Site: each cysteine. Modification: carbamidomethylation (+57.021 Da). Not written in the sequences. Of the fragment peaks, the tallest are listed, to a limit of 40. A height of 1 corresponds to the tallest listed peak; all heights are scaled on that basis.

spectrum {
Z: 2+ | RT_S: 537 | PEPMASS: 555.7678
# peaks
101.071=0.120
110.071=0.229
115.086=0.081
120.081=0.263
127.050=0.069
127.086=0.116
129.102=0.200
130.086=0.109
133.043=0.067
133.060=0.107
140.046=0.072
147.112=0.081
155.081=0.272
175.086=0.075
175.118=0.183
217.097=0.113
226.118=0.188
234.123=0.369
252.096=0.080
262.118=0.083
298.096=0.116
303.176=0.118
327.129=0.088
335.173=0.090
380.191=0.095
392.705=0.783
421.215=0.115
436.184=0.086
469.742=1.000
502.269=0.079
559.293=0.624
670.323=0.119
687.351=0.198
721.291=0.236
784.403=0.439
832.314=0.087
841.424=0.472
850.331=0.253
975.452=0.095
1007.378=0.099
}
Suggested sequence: GDPGPQGAQGAR (99%)
Mods: none
Elemental formula: C44H71N17O17
Precursor error: -0.3 ppm
Share of listed intensity explained: 63%
Protein: Collagen alpha-1(I) chain-like (LOC116308258, A0A6P8J9T5)
Position in protein: 1123-1134
Neutral mass: 1109.521 Da
Order taken from the database: G1-D2, A8-Q9, G10-A11
Assignments: y1 = 175.12, y3 = 303.18, y5 = 502.27, y6 = 559.29, y7 = 687.35, y8 = 784.40, y8++ = 392.71, y9 = 841.42, y9++ = 421.22, y10++ = 469.74, b4 = 327.13, y7-NH3 = 670.32, b3-H2O = 252.10, internal-PG-CO = 127.09, internal-PG = 155.08, internal-PQ = 226.12, internal-PGPQ = 380.19, immonium Q = 101.07

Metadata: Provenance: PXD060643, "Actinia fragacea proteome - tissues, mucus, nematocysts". Sample species: Actinia fragacea. Conditions of this sample: extract: SDT buffer protein extract, trypsin digest. Proteolysis was carried out with trypsin. MS instrument: Q Exactive HF.